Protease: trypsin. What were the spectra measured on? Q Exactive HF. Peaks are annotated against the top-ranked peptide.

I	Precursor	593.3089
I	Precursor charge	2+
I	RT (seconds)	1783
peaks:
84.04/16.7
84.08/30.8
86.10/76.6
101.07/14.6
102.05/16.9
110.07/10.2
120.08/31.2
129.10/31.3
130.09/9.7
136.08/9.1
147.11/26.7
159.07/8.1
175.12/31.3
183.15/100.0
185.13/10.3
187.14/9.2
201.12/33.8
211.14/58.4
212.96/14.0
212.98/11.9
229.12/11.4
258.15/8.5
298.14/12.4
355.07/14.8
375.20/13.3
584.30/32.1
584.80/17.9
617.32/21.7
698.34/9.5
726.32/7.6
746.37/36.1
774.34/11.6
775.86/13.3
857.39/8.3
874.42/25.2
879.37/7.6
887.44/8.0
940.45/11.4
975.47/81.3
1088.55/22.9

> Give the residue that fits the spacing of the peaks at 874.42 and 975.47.
Here the gap is 101.05, a match for threonine (T) with its residue mass of 101.05.

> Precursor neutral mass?
Neutral mass: 1184.603 Da; formula: (m/z − 1.00728) × 2.

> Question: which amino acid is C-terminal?
R, arginine.

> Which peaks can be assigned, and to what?
  84.04 immonium E-H2O
  86.10 immonium L/I
  101.07 immonium Q
  102.05 immonium E
  175.12 y(1)
  183.15 a(2)
  185.13 internal IA
  211.14 b(2)
  375.20 y(3)
  584.30 prec-H2O 2+
  584.80 prec-NH3 2+
  617.32 y(5)
  698.34 b(6)
  746.37 y(6)
  857.39 y(7)-NH3
  874.42 y(7)
  975.47 y(8)
  1088.55 y(9)

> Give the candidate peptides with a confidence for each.
PLTQEEIAER
Assignment confidence: 99%
Other contenders: none

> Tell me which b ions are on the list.
b2 and b6.

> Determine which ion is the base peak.
What appears at m/z 183.15 is a(2), namely the first 2 residues (PL), charge 1+, minus CO.

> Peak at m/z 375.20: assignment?
m/z 375.20 is due to y(3), that is, the last 3 residues (AER), charge 1+.

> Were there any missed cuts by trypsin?
There are none.